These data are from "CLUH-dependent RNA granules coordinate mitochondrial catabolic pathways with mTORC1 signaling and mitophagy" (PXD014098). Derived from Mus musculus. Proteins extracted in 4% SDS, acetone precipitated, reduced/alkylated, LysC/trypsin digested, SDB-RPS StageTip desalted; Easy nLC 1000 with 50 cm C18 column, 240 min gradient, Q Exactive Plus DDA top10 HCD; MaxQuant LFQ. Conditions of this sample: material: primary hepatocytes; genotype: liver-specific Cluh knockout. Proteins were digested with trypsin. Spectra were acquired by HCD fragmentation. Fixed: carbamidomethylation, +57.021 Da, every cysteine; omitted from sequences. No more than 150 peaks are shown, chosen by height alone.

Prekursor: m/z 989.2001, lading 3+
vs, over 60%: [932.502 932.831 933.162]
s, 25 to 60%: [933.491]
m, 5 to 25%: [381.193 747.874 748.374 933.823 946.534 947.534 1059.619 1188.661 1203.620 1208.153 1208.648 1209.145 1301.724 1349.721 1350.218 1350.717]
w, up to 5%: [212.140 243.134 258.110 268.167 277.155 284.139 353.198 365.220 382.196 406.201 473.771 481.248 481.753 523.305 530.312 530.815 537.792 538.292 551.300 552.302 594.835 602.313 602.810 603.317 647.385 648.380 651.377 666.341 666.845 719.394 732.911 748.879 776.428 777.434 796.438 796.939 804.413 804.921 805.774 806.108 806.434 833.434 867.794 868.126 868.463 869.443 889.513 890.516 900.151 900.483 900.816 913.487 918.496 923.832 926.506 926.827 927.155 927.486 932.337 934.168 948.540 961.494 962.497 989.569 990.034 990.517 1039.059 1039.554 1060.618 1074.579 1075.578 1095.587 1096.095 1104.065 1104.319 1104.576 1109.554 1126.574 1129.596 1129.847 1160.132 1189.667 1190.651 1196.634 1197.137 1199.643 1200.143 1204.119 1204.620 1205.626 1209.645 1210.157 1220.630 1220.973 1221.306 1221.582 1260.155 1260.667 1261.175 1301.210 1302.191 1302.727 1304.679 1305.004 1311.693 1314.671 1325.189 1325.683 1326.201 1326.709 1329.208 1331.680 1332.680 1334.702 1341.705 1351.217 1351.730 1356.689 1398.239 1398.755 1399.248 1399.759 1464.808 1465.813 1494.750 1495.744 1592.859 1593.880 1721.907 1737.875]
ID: GLPPWPQLNQLEQYLEIGLESRTGVK
Match probability: 0.99
Modifications: none; Calculated mass: 2964.5709 Da; Matched intensity: 72%; Organism: Mus musculus; Observed mass: 2964.578 Da
Peak identities:
932.831: y24+++ isotope
932.502: y24+++
933.162: y24+++ 2nd isotope
933.491: y24+++ 3rd isotope
1208.648: y21++ isotope
1208.153: y21++
946.534: y9+
1350.218: y23++ isotope
1209.145: y21++ 2nd isotope
1349.721: y23++
1350.717: y23++ 2nd isotope
381.193: PPW internal
1059.619: y10+
1188.661: y11+
947.534: y9+ isotope
1209.645: y21++ 3rd isotope
776.428: y7+
1351.217: y23++ 3rd isotope
1060.618: y10+ isotope
551.300: b5+
647.385: y6+
1189.667: y11+ isotope
889.513: y8+
530.312: y10++
1398.239: y24++
1200.143: y21-NH3++ isotope
1464.808: y13+
523.305: a5+
1199.643: y21-NH3++
382.196: PPW internal isotope
1039.554: y18++ isotope
473.771: y9++
1095.587: y19++
268.167: b3+
594.835: y11++
890.516: y8+ isotope
719.394: PPWPQL internal
552.302: b5+ isotope
1592.859: y14+
900.483: y23+++ isotope
1465.813: y13+ isotope
530.815: y10++ isotope
777.434: y7+ isotope
796.939: y14++
1039.059: y18++
948.540: y9+ 2nd isotope
900.816: y23+++ 2nd isotope
732.911: y13++
651.377: y12++
900.151: y23+++
406.201: YLE internal
1721.907: y15+
1356.689: b12-NH3+
1096.095: y19++ isotope
365.220: b4+